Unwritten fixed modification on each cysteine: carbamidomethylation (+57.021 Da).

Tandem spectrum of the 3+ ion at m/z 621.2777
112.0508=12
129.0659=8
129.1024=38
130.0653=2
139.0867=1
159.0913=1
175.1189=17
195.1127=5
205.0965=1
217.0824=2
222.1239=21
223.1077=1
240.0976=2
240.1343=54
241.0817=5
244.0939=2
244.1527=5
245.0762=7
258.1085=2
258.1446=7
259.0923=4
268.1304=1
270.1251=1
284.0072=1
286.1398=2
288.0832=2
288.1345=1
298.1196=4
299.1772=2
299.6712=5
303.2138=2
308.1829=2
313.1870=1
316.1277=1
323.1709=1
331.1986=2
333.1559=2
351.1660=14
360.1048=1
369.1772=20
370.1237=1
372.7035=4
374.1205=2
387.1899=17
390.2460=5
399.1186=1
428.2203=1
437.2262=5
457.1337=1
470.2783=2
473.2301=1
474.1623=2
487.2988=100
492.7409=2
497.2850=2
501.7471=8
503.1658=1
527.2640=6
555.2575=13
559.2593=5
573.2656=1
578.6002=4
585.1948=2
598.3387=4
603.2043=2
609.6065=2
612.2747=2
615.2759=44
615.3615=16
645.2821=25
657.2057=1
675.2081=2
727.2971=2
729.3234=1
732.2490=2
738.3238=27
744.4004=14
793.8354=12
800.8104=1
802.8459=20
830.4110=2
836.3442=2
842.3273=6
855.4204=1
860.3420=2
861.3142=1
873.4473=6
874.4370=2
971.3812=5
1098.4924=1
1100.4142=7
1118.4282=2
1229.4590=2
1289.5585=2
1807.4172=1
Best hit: EKEWGDDEEEQPSKR
Certainty: secure
Elemental formula: C77H116N22O32; Monoisotopic mass: 1860.8126 Da; Explained intensity: 76%; Backbone bonds with an ion: 12 of 14; Source protein: Spliceosome associated factor 3, U4/U6 recycling protein (SART3, Q15020); Observed mass: 1860.811 Da
Peak identities:
* 159.0913 = imm. W
* 175.1189 = y1
* 217.0824 = int. DE-CO
* 240.0976 = int. EQ-H2O
* 240.1343 = b2-H2O
* 241.0817 = int. EE-H2O
* 244.1527 = y4++
* 245.0762 = int. DE
* 258.1085 = int. EQ
* 258.1446 = b2
* 259.0923 = int. EE
* 288.0832 = int. GDD
* 288.1345 = int. EW-CO
* 298.1196 = int. EW-H2O
* 299.1772 = y5-H2O++
* 299.6712 = y5-NH3++
* 303.2138 = y2
* 308.1829 = y5++
* 313.1870 = int. PSK
* 316.1277 = int. EW
* 360.1048 = int. DDE
* 369.1772 = b3-H2O
* 372.7035 = y6++
* 374.1205 = int. DEE
* 387.1899 = b3
* 390.2460 = y3
* 428.2203 = y7-H2O++
* 437.2262 = y7++
* 474.1623 = int. WGDD
* 487.2988 = y4
* 492.7409 = y8-H2O++
* 501.7471 = y8++
* 503.1658 = int. DEEE
* 555.2575 = b4-H2O
* 559.2593 = y9++
* 573.2656 = b4
* 612.2747 = b5-H2O
* 615.2759 = parent-H2O+++
* 615.3615 = y5
* 645.2821 = y11++
* 729.3234 = y12-H2O++
* 738.3238 = y12++
* 744.4004 = y6
* 793.8354 = y13-H2O++
* 802.8459 = y13++
* 842.3273 = b7-H2O
* 860.3420 = b7
* 873.4473 = y7
* 971.3812 = b8-H2O
* 1100.4142 = b9-H2O
* 1118.4282 = b9
* 1229.4590 = b10-H2O
* 1289.5585 = y11

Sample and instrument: Taxon: Homo sapiens. Fragmentation: HCD.